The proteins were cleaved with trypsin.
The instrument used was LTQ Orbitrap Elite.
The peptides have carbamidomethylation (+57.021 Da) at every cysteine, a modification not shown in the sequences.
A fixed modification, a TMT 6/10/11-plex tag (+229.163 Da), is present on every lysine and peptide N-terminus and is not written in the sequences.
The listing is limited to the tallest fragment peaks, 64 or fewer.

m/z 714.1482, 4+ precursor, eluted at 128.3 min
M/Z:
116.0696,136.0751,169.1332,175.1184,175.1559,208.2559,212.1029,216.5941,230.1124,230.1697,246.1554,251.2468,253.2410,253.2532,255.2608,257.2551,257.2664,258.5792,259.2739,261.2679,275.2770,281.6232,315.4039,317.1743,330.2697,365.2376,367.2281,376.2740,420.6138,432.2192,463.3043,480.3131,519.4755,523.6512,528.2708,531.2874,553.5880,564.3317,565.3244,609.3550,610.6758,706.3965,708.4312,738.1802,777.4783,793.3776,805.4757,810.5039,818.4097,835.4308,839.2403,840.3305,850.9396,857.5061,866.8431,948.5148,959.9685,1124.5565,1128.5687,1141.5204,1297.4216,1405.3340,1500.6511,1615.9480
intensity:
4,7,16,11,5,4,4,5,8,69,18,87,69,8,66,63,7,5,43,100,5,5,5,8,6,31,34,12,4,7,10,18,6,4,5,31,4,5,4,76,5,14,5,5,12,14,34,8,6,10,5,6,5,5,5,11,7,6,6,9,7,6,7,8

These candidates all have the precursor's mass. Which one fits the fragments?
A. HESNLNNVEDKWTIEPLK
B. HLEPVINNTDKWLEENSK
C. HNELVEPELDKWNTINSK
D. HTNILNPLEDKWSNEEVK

HLEPVINNTDKWLEENSK, option B. b and y ions matched to peaks: 2 for A, 9 for B, 3 for C and 2 for D.

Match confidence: 0.99
Fragment ions:
- 230.1697: cleaved tag
- 367.2281: b1+
- 376.2740: y1+
- 463.3043: y2+
- 480.3131: b2+
- 609.3550: b3+
- 706.3965: b4+
- 777.4783: a5+
- 805.4757: b5+
- 818.4097: y5-NH3+
- 835.4308: y5+
- 948.5148: y6+